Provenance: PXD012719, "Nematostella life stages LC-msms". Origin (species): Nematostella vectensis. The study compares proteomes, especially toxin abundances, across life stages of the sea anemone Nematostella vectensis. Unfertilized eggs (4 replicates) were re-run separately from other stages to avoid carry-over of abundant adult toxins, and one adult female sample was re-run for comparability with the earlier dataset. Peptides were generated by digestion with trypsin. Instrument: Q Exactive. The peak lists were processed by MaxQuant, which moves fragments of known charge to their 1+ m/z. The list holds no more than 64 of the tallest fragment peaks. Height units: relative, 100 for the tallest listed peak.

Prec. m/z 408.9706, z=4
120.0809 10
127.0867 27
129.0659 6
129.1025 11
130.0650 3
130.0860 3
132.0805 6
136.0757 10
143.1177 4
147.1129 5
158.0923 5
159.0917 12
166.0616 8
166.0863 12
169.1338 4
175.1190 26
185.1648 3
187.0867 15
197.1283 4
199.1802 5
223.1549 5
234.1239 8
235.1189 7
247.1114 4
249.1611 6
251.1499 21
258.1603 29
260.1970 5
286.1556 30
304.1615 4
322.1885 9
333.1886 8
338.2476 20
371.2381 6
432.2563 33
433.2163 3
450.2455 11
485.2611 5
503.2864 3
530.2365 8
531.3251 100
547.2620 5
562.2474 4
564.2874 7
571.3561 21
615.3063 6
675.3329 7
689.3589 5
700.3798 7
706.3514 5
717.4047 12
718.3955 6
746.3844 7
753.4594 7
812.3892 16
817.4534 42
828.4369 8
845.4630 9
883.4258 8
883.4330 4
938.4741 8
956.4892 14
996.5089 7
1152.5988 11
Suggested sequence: LHPHLTEQLNQFR
Probability: 99%
Bond coverage: 8 of 12
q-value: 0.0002
Observed mass: 1631.853 Da
Order not shown by the fragments: L1-H2, P3-H4, L5-E7
Annotation: {"F immonium": 120.0809, "y1-NH3": 158.0923, "y1": 175.1190, "a2": 223.1549, "b2": 251.1499, "y2": 322.1885, "y3-NH3": 433.2163, "y3": 450.2455, "b4": 485.2611, "y4-NH3": 547.2620, "y4": 564.2874, "b7": 828.4369, "b8-H2O": 938.4741, "b8": 956.4892}